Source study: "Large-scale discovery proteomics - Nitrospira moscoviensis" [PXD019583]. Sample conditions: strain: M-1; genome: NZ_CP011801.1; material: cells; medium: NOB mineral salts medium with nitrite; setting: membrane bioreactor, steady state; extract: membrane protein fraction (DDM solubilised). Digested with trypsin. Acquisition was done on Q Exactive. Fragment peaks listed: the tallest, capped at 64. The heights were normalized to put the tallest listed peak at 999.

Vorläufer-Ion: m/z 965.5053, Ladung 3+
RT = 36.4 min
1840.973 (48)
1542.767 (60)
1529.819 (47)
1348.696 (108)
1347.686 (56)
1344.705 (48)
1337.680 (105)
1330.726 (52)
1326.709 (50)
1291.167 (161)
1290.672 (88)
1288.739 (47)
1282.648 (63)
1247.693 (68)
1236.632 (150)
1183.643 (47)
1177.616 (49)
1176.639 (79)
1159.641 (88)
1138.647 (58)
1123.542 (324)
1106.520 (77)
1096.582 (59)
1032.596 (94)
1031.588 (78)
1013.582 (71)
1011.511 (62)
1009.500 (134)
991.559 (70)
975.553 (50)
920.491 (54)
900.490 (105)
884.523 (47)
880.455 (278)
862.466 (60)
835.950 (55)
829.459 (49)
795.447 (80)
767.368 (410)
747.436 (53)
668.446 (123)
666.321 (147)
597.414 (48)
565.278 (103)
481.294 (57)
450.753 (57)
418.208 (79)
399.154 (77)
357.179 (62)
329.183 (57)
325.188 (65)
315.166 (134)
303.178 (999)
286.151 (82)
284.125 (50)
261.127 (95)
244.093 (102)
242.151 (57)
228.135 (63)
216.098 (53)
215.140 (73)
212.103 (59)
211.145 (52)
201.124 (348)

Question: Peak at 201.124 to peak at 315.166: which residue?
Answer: The peaks are 114.042 apart, matching asparagine (N) with residue mass 114.043.

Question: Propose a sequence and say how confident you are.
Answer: TVNPLNRPVFGGTGFTLNEITTFDQR (confidence 0.99)

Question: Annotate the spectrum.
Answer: y2+ = 303.178; y6+ = 767.368; b2+ = 201.124; y9+ = 1123.542; y7+ = 880.455; y23++ isotope = 1291.167; y10+ = 1236.632; y5+ = 666.321; y8+ = 1009.500; b3+ = 315.166; y11+ = 1337.680; y4+ = 565.278; internal-NE = 244.093; y23++ = 1290.672; y2-NH3+ = 286.151; b7+ = 795.447; y3+ = 418.208; y9-NH3+ = 1106.520; internal-TL = 215.140; b9+ = 991.559; internal-NPL = 325.188; internal-LN = 228.135; internal-LNE = 357.179; internal-NP = 212.103; b10+ = 1138.647; internal-TLN = 329.183; y24++ = 1347.686; internal-GGT = 216.098; internal-PL = 211.145

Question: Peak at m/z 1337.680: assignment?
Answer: You are looking at y11+ at m/z 1337.680, which corresponds to the last 11 residues (TLNEITTFDQR), charge 1+.

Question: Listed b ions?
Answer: b2, b3, b7, b9 and b10.

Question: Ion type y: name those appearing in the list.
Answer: y2, y3, y4, y5, y6, y7, y8, y9, y10, y11, y23 and y24.